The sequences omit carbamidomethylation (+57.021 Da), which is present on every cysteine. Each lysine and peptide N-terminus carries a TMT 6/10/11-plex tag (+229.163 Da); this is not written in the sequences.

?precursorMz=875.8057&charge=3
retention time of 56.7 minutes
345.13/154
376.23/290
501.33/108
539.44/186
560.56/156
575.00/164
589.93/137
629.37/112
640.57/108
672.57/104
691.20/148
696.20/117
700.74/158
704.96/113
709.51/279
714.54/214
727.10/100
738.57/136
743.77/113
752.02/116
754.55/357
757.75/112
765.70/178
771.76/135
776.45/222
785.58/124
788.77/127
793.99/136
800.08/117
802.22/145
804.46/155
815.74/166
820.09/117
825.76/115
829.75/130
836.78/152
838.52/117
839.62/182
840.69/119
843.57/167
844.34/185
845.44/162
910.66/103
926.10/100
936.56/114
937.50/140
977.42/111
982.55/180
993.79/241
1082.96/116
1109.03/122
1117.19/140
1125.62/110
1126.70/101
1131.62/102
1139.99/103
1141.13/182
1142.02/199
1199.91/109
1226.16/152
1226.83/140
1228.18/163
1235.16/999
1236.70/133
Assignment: N[Deamidated]GVQFSREPGNLTQLNTYK
Probability correct: 99%
Chemical formula: C110[13C]8H187N29[15N]2O36; Monoisotopic mass: 2624.3964 Da; Intensity explained: 27%; Species: Pelagomonas calceolata; Observed mass: 2624.395 Da
Explained peaks:
345.13	b1
376.23	y1
501.33	b3
539.44	y2
575.00	b8++
629.37	b4
640.57	y3
691.20	y10++
754.55	y4
765.70	b12++
776.45	b5
936.56	b15++
993.79	b16++
1125.62	b18++
1131.62	b8-NH3
1141.13	y18++

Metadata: In terms of species, the sample is from Pelagomonas calceolata. The proteins had been digested by trypsin. The fragmentation method was CID, and the measurements were made on LTQ Orbitrap Velos. The fragment scans are low resolution (about ±0.5 m/z).